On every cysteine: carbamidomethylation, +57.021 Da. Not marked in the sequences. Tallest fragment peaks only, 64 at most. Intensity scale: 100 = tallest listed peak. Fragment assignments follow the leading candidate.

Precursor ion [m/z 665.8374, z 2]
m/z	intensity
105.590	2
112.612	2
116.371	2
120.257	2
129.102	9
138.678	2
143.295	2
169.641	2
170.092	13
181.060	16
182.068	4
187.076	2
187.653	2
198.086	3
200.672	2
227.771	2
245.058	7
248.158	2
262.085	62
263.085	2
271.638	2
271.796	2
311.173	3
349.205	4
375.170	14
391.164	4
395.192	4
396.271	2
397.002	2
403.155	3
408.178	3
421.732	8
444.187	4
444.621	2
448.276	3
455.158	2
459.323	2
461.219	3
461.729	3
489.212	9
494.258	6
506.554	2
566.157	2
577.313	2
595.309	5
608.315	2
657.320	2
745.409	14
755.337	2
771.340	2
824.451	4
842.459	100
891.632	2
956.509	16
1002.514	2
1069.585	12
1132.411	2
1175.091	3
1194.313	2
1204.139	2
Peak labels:
y1-H2O 129.102
b2-CH4SO 198.086
b2-NH3 245.058
y2 248.158
b2 262.085
y3 349.205
b3 375.170
internal-PPAE 395.192
y8²⁺ 421.732
y4 448.276
a4 461.219
b4 489.212
internal-PPAEV 494.258
y5 577.313
internal-PPAEVT 595.309
precursor-NH3²⁺ 657.320
y7 745.409
y8-H2O 824.451
y8 842.459
y9 956.509
y10 1069.585
Candidate sequences:
1) NM(ox)LNPPAEVTTK [99%]
Mods: oxidation on M2
Formula: C56H95N15O20S
Calculated monoisotopic mass: 1329.6599 Da
Bonds covered: 8 of 11
From protein: X-ray repair cross-complementing protein 5 (XRCC5, P13010)
Taxon: Homo sapiens
Neutral mass: 1329.660 Da
Order not fixed by the main ion series: N1-M2, P6-A7, T11-K12

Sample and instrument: Origin (species): Homo sapiens. Fragmentation by HCD.